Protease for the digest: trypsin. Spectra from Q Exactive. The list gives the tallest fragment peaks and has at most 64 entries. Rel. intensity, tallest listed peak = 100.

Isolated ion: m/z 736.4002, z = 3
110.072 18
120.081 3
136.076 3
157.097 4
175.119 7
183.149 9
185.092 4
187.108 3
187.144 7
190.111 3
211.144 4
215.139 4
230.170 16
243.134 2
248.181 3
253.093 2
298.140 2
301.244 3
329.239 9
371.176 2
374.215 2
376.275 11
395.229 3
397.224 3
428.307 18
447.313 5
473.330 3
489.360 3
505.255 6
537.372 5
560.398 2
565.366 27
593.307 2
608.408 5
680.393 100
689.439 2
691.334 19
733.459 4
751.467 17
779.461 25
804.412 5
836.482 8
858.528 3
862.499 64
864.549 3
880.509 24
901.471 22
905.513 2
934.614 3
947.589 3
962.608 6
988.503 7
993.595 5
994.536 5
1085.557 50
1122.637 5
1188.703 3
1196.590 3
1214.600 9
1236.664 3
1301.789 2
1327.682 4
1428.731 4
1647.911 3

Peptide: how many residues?
17 residues.

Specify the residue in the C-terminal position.
Arginine (R).

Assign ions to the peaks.
175.119  y1
374.215  y3
505.255  y4
691.334  y5
804.412  y6
901.471  y7
988.503  y8
1085.557  y9
1214.600  y10
1327.682  y11
1428.731  y12
329.239  b1
428.307  b2
565.366  b3
680.393  b4
779.461  b5
880.509  b6
993.595  b7
1122.637  b8
1196.590  y10-H2O
862.499  b6-H2O
301.244  a1
537.372  a3
751.467  a5
157.097  int(PS-CO)
183.149  int(PI-CO)
185.092  int(PS)
187.144  int(TI-CO)
211.144  int(PI)
215.139  int(TI)
243.134  int(IE)
253.093  int(HD)
395.229  int(PSPI)
397.224  int(PIW)
110.072  imm H
230.170  cleaved tag

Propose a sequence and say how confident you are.
  [TMT6plex]-VVHDVTIEPSPIWMQAR - 99%